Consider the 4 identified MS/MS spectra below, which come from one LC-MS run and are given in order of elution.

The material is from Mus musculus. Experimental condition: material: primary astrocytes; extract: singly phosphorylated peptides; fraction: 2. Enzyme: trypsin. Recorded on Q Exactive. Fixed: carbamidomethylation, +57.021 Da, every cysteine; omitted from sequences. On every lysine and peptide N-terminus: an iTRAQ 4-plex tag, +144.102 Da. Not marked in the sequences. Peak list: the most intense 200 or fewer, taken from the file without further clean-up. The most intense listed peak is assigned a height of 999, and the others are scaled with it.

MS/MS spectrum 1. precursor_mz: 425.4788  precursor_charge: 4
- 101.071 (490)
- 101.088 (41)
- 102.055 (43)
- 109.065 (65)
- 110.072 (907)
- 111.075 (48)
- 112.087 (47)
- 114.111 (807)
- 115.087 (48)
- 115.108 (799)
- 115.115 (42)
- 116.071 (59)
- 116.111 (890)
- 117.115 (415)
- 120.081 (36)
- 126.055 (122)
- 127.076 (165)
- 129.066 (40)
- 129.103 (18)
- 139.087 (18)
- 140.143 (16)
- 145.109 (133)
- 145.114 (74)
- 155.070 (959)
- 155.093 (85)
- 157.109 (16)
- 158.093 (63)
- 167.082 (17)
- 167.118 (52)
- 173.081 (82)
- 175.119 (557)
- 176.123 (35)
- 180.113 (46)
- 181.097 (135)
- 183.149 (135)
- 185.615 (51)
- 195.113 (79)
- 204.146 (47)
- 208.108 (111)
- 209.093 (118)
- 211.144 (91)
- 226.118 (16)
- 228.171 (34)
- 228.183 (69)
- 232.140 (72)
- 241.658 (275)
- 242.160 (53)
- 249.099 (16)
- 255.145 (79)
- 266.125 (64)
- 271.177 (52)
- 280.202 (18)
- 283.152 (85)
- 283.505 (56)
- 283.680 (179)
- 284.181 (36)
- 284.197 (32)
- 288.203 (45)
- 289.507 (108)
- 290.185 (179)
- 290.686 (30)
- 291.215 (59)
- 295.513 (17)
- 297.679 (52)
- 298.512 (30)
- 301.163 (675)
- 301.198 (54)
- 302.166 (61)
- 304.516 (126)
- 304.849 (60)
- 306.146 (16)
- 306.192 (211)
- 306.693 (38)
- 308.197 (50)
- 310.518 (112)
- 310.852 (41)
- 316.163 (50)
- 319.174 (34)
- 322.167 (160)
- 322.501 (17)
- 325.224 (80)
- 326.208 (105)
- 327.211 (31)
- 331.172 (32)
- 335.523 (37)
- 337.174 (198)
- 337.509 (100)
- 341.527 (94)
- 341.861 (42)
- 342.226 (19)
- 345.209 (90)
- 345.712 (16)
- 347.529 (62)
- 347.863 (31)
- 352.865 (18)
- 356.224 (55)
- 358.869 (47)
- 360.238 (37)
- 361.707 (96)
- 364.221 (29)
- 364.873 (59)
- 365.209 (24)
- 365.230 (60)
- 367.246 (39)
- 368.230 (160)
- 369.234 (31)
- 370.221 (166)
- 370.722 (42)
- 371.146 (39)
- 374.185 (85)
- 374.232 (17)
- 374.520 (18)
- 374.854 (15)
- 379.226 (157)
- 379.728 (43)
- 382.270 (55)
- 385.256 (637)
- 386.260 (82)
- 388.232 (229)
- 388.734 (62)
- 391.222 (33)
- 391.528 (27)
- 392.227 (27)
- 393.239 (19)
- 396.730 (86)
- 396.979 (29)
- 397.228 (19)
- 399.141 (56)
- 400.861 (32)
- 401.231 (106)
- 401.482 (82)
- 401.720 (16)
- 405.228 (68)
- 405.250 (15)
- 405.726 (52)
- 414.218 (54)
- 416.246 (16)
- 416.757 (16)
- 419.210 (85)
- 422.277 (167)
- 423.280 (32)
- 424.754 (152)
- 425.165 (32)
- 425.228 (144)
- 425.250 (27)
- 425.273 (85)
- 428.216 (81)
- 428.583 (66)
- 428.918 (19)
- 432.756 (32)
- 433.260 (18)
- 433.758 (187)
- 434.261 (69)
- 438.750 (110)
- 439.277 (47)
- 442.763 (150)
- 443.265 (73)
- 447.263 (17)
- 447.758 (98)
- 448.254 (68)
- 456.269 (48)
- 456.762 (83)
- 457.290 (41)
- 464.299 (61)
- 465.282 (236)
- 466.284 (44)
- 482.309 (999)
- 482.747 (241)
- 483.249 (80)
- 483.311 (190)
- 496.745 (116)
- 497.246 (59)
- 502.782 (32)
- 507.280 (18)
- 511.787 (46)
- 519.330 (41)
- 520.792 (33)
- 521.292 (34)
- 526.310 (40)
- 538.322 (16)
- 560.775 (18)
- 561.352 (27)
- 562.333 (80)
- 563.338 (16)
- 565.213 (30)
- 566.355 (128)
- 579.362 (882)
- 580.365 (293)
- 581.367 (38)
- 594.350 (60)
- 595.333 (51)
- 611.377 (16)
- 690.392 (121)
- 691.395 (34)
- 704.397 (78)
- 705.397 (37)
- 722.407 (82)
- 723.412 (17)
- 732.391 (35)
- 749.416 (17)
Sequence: SS[+79.9663]PSKHQPPPIR 0.85 or S[+79.9663]SPSKHQPPPIR 0.10
Same sequence; the site is what is uncertain.
Mass error: +0.2 ppm | Intensity explained: 58% | Organism: Mus musculus
Labelled peaks for the first candidate:
101.07	Q immonium
110.07	H immonium
111.08	H immonium iso1
112.09	R-NH3 immonium
114.11	tag reporter
115.11	tag reporter
115.12	tag reporter
116.11	tag reporter
117.12	tag reporter
145.11	tag ion
157.11	y1-H2O
158.09	y1-NH3
167.12	int. PP-CO
175.12	y1
176.12	y1 iso1
183.15	int. PI-CO
195.11	int. PP
204.15	a1
211.14	int. PI
226.12	int. QP
232.14	b1
241.66	y4(2+)
242.16	y4(2+) iso1
266.13	int. HQ
271.18	y2-NH3
288.20	y2
290.19	y5(2+)
290.69	y5(2+) iso1
301.16	b2-H3PO4
302.17	b2-H3PO4 iso1
308.20	int. PPI
342.23	int. SK-H2O
360.24	int. SK
367.25	y3-H2O
368.23	y3-NH3
369.23	y3-NH3 iso1
371.15	a2
374.19	b7(3+)
374.52	b7(3+) iso1
374.85	b7(3+) iso2
379.23	b5-H3PO4(2+)
379.73	b5-H3PO4(2+) iso1
385.26	y3
386.26	y3 iso1
399.14	b2
405.25	int. PPPI
419.21	b5-H2O(2+)
428.22	b5(2+)
439.28	int. PSK-H2O
447.76	b6-H3PO4(2+)
457.29	int. PSK
464.30	y4-H2O
465.28	y4-NH3
466.28	y4-NH3 iso1
482.31	y4
483.31	y4 iso1
496.75	b6(2+)
497.25	b6(2+) iso1
511.79	b7-H3PO4(2+)
538.32	int. KHQ
560.78	b7(2+)
562.33	y5-NH3
563.34	y5-NH3 iso1
565.21	b4-H2O
579.36	y5
580.37	y5 iso1
581.37	y5 iso2
594.35	int. PSKH
690.39	y6-NH3
691.40	y6-NH3 iso1
722.41	int. PSKHQ
723.41	int. PSKHQ iso1

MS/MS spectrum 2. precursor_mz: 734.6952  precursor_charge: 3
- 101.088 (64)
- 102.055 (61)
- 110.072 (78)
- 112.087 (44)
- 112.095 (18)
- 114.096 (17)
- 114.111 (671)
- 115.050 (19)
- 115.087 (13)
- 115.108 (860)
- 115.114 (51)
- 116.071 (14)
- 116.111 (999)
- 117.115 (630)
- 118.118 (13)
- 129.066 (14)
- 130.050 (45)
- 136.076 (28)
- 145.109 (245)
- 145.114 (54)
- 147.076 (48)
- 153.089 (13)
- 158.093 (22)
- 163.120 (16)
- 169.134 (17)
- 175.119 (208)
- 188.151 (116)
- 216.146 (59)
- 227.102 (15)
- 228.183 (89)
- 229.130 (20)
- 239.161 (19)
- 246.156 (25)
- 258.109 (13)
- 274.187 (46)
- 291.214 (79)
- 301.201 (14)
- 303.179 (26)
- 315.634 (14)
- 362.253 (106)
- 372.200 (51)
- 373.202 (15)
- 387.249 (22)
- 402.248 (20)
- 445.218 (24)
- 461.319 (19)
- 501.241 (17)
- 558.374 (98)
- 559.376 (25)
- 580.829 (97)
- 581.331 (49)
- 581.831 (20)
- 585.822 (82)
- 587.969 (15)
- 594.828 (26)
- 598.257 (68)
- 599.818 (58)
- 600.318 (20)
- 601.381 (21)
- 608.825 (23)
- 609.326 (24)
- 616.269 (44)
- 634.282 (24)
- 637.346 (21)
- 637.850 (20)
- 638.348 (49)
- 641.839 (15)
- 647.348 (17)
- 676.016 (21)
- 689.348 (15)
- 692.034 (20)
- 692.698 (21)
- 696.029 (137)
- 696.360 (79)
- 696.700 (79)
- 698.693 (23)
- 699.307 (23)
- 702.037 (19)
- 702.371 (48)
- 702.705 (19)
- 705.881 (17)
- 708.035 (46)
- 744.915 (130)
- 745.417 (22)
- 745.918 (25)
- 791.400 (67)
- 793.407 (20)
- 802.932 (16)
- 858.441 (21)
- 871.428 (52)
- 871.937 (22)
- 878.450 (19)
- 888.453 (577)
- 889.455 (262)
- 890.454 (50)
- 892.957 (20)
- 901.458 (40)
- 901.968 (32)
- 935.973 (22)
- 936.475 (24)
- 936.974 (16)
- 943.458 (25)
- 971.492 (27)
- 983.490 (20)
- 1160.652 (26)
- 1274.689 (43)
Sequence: ASS[+79.9663]EDTLNKPGSASSGVAR 0.85 or ASSEDT[+79.9663]LNKPGSASSGVAR 0.10
Same sequence; the site is what is uncertain.
Mass error: +3.1 ppm | Intensity explained: 72% | Organism: Mus musculus
Labelled peaks for the first candidate:
102.06	E immonium
112.09	R-NH3 immonium
114.11	tag reporter
115.11	tag reporter
115.11	tag reporter
116.11	tag reporter
117.12	tag reporter
118.12	tag reporter iso1
145.11	tag ion
158.09	y1-NH3
175.12	y1
188.15	a1
216.15	b1
229.13	y2-NH3
246.16	y2
303.18	b2
372.20	b3-H3PO4
373.20	b3-H3PO4 iso1
387.25	int. NK
402.25	y4
501.24	b4-H3PO4
580.83	y11(2+)
581.33	y11(2+) iso1
581.83	y11(2+) iso2
601.38	int. TLNK
608.83	b9-H3PO4(2+)
609.33	b9-H3PO4(2+) iso1
616.27	b5-H3PO4
647.35	y7
702.04	prec-H3PO4(3+)
744.92	y14(2+)
745.42	y14(2+) iso1
745.92	y14(2+) iso2
791.40	y9
858.44	y16-NH3(2+)
871.43	y10-NH3
888.45	y10
889.46	y10 iso1
890.45	y10 iso2
901.46	y17-H3PO4(2+)
1160.65	y11
1274.69	y12

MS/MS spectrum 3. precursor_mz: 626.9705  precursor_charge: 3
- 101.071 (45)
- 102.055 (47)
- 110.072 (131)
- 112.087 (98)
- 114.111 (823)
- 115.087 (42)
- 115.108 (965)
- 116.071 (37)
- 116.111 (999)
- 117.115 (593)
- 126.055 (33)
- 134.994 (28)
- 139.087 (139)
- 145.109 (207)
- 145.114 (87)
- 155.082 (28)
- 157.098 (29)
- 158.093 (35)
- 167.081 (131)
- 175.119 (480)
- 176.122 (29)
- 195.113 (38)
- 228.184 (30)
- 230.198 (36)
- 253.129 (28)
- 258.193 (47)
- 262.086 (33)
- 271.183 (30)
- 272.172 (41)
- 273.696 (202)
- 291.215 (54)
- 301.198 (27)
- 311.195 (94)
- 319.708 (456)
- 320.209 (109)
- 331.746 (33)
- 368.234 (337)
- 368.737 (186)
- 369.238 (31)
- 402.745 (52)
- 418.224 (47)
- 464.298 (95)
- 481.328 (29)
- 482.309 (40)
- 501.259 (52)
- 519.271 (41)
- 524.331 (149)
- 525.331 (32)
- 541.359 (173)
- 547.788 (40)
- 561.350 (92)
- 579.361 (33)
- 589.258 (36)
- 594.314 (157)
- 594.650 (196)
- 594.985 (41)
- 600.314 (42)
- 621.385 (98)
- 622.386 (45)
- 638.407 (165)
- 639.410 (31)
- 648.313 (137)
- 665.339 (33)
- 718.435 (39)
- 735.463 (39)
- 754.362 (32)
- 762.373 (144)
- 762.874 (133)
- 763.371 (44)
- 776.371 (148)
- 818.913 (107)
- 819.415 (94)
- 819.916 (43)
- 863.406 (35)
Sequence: ICTEQSNS[+79.9663]PPPIRR 0.99
Mass error: -2.3 ppm | Intensity explained: 83% | Organism: Mus musculus
Labelled peaks:
101.07	Q immonium
102.06	E immonium
112.09	R-NH3 immonium
114.11	tag reporter
115.11	tag reporter
116.11	tag reporter
117.12	tag reporter
145.11	tag ion
158.09	y1-NH3
175.12	y1
176.12	y1 iso1
195.11	int. PP
230.20	a1
258.19	b1
262.09	int. CT
271.18	y4(2+)
311.20	y5-NH3(2+)
319.71	y5(2+)
320.21	y5(2+) iso1
368.23	y6(2+)
368.74	y6(2+) iso1
369.24	y6(2+) iso2
402.75	y7-H3PO4(2+)
418.22	b2
464.30	int. PPIR
501.26	b3-H2O
519.27	b3
524.33	y4-NH3
525.33	y4-NH3 iso1
541.36	y4
561.35	int. PPPIR
594.31	prec-H3PO4(3+)
594.65	prec-H3PO4(3+) iso1
594.99	prec-H3PO4(3+) iso2
621.39	y5-NH3
622.39	y5-NH3 iso1
638.41	y5
639.41	y5 iso1
648.31	b4
718.44	y6-NH3
735.46	y6
762.37	y13-H3PO4(2+)
762.87	y13-H3PO4(2+) iso1
763.37	y13-H3PO4(2+) iso2
776.37	b5
863.41	b6

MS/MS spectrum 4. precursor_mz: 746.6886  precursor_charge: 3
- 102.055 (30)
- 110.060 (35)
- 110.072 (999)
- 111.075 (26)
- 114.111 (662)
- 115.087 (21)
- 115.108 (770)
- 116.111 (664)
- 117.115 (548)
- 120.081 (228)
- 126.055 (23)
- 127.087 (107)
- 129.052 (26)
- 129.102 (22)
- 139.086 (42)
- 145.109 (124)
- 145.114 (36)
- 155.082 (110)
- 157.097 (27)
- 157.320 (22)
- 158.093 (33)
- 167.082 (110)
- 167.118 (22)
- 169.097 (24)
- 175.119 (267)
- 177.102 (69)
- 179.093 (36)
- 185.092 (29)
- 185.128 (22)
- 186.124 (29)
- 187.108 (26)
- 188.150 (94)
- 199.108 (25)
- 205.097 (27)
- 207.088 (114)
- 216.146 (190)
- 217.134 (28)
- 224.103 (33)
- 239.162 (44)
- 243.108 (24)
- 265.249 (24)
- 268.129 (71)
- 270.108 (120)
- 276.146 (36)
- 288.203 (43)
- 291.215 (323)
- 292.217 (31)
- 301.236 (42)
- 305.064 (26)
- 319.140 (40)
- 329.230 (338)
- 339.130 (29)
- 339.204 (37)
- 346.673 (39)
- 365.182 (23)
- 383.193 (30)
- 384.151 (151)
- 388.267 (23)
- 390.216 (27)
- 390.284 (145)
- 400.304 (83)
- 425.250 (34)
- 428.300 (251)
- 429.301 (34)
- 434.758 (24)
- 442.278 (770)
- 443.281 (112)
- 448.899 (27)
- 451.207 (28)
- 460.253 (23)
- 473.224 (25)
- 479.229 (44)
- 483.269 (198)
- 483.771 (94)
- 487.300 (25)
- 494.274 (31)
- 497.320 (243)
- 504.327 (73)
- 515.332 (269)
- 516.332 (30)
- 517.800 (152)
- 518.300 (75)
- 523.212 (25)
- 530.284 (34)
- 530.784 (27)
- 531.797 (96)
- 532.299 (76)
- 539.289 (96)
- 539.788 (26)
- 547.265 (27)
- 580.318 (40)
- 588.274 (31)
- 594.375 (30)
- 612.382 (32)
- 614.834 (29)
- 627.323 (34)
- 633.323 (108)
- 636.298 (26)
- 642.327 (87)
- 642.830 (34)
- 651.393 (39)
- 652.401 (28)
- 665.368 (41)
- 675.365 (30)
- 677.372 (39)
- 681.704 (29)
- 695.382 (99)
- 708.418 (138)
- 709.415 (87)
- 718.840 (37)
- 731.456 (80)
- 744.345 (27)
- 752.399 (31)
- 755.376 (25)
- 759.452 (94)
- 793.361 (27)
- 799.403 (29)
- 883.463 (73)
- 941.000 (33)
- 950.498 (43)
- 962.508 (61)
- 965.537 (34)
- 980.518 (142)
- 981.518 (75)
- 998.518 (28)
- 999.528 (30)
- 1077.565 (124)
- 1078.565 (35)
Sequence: AIVSPFHS[+79.9663]PPSTPSS[+79.9663]PGIR 0.90 or AIVSPFHS[+79.9663]PPSTPS[+79.9663]SPGIR 0.05
Same sequence; the site is what is uncertain.
Mass error: +1.6 ppm | Intensity explained: 71% | Organism: Mus musculus
Labelled peaks for the first candidate:
110.07	H immonium
111.08	H immonium iso1
114.11	tag reporter
115.11	tag reporter
116.11	tag reporter
117.12	tag reporter
120.08	F immonium
127.09	int. PG-CO
145.11	tag ion
155.08	int. PG
157.10	int. SP-CO
158.09	y1-NH3
167.08	int. SP-H2O
169.10	int. VS-H2O
175.12	y1
185.09	int. SP
187.11	int. VS
188.15	a1
199.11	int. TP
216.15	b1
288.20	y2
301.24	a2
305.06	int. HS[+79.9663]
329.23	b2
383.19	int. PPST
400.30	a3
425.25	y4-NH3
428.30	b3
429.30	b3 iso1
442.28	y4
443.28	y4 iso1
483.27	b8-H3PO4(2+)
483.77	b8-H3PO4(2+) iso1
497.32	b4-H2O
515.33	b4
516.33	b4 iso1
531.80	b9-H3PO4(2+)
532.30	b9-H3PO4(2+) iso1
539.29	y11-H3PO4(2+)
539.79	y11-H3PO4(2+) iso1
580.32	b10-H3PO4(2+)
588.27	y11(2+)
594.38	b5-H2O
612.38	b5
695.38	y7-H3PO4
731.46	a6
759.45	b6
793.36	y7
883.46	y9-H3PO4
965.54	b8-H3PO4
980.52	y10-H3PO4
981.52	y10-H3PO4 iso1
1077.57	y11-H3PO4
1078.57	y11-H3PO4 iso1